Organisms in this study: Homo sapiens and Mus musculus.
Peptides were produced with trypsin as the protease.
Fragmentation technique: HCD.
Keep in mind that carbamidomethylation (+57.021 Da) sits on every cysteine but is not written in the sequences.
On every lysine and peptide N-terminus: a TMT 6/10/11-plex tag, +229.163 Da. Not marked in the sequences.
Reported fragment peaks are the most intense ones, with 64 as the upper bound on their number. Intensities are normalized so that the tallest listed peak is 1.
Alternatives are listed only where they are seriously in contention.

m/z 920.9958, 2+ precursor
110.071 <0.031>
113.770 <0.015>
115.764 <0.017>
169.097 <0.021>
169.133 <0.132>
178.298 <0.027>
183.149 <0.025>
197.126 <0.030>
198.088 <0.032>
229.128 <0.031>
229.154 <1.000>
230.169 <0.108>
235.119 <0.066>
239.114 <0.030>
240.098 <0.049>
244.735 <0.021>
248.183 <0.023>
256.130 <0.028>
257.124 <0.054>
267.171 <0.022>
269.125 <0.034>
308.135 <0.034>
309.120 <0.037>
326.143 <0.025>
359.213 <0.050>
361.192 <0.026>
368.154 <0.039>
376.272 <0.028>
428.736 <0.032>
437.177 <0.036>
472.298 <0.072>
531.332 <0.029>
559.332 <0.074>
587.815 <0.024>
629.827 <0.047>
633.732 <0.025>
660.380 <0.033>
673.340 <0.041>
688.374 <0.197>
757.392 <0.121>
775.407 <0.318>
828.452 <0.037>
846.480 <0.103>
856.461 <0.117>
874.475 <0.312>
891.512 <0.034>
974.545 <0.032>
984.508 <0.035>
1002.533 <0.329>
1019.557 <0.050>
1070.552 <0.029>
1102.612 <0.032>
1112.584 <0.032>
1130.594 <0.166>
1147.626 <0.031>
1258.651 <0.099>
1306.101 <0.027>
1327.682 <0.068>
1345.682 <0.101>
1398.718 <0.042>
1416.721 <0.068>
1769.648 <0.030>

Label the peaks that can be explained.
mz,ion
169.097,internal-AP
229.128,internal-QQ-CO
229.154,y2+
230.169,cleaved tag
256.130,internal-SAP
257.124,internal-QQ
359.213,b1+
472.298,b2+
531.332,a3+
559.332,b3+
660.380,a4+
688.374,b4+
757.392,b5-H2O+
775.407,b5+
846.480,a6+
856.461,b6-H2O+
874.475,b6+
974.545,a7+
1002.533,b7+
1112.584,b8-H2O+
1130.594,b8+
1258.651,b9+
1327.682,b10-H2O+
1345.682,b10+
1398.718,b11-H2O+
1416.721,b11+

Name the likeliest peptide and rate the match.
{"ELSESVQQQSAPVPL": "99%"}